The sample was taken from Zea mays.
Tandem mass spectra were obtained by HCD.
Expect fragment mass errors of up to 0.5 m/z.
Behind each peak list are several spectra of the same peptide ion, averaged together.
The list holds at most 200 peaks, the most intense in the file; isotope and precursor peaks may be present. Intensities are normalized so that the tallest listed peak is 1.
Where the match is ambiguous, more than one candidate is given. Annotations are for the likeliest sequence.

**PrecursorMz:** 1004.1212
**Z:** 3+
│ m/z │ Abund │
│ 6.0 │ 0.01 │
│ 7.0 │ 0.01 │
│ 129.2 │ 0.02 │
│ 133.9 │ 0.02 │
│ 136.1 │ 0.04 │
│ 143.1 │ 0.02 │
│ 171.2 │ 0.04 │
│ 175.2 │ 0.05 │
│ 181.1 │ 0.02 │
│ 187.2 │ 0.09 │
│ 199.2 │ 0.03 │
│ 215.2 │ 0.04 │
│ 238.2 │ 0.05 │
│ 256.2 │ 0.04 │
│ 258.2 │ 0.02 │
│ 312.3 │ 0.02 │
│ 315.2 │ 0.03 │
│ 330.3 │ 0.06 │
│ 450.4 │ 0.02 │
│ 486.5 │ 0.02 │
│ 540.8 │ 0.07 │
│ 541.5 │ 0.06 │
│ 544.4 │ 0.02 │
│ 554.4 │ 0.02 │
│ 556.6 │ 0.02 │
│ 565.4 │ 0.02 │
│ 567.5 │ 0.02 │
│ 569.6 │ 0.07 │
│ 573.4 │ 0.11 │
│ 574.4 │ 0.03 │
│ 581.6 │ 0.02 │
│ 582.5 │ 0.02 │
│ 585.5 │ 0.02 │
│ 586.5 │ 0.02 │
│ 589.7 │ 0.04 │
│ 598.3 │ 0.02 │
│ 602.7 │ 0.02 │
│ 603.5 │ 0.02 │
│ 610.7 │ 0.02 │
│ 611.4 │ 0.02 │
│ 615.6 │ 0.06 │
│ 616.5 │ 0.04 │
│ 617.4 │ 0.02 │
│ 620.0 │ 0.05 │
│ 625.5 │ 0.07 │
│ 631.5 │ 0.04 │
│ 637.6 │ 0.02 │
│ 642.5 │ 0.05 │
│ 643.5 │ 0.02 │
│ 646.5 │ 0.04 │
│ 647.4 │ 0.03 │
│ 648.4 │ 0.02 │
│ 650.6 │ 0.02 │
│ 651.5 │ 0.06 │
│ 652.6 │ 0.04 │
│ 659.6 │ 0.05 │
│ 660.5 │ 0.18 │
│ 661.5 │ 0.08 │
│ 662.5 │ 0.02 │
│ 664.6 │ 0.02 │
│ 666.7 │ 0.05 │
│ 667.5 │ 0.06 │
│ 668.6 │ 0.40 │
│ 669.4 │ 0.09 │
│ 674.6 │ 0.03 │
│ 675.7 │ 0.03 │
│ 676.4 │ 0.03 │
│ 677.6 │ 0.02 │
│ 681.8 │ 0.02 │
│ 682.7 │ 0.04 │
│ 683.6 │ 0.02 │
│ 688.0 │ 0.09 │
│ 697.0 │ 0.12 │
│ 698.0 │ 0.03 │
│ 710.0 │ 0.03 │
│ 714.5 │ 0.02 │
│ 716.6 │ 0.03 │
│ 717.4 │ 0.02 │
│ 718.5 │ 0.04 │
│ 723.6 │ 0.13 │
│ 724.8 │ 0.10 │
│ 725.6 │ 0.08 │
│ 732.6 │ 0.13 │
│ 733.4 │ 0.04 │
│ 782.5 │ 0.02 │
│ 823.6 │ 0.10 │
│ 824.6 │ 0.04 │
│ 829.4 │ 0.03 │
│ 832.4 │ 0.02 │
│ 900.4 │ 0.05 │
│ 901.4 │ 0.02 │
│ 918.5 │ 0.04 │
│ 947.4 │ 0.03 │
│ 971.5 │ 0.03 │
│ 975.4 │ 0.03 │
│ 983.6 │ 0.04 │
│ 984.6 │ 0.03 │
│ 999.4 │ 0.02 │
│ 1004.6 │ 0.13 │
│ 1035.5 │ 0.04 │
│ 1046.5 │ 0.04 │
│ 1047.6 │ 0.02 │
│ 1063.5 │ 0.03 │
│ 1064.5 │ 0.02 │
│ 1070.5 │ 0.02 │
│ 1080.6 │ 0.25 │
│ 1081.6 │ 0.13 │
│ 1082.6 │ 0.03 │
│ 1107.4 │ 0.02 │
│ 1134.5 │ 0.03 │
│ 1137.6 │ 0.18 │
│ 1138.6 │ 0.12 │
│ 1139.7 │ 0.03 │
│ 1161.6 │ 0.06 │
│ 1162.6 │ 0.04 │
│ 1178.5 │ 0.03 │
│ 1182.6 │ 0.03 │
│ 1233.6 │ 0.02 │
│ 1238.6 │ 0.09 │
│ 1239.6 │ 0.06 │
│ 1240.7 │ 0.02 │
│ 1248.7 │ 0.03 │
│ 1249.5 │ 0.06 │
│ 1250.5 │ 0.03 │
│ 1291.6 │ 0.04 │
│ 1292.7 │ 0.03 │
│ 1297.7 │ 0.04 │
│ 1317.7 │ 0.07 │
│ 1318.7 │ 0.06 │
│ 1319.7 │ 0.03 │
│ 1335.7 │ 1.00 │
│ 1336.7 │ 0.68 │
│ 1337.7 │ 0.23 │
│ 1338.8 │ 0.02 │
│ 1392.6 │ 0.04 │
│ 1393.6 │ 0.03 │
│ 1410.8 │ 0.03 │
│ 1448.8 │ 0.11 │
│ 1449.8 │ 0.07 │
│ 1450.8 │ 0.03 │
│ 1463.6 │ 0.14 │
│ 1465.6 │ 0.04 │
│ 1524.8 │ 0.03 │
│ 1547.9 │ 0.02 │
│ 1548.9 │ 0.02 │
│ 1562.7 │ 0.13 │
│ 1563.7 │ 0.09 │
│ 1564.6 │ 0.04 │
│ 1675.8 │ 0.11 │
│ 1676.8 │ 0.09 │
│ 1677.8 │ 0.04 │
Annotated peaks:
y1: 175.2
y5: 573.4
y6: 660.5
y7: 823.6
y8: 983.6
y9: 1080.6
y10: 1137.6
y11: 1238.6
y12: 1335.7
y12++: 668.6
y13: 1448.8
y14: 1547.9
b2: 215.2
b3: 330.3
b8: 918.5
b9: 975.4
b10: 1046.5
b11: 1161.6
b13: 1392.6
b13++: 697.0
b14: 1463.6
b14++: 732.6
b15: 1562.7
b16: 1675.8
y9-NH3: 1063.5
y12-H2O: 1317.7
b8-H2O: 900.4
b13-H2O++: 688.0
b14-H2O++: 723.6
a2: 187.2
immonium Y: 136.1
y5 isotope: 574.4
y7 isotope: 824.6
b8-H2O isotope: 901.4
y8 isotope: 984.6
b10 isotope: 1047.6
y9-NH3 isotope: 1064.5
y9 isotope: 1081.6
y10 isotope: 1138.6
b11 isotope: 1162.6
y11 isotope: 1239.6
y12 isotope: 1336.7
b13 isotope: 1393.6
y13 isotope: 1449.8
y14 isotope: 1548.9
b15 isotope: 1563.7
b16 isotope: 1676.8
Peptide candidates:
1. TLDYAC(+57.02)GHGADC(+57.02)AAVLPTGPC(+57.02)YSPTTVR (99%)
Modified residues: carbamidomethylation on C6, carbamidomethylation on C12 and carbamidomethylation on C21 | Chemical formula: C127H196N36O43S3 | Explained intensity: 59% | Backbone bonds with an ion: 18 of 27 | Residues whose order the peaks leave open: T1-L2, Y4-H8, C12-A13, P24-V27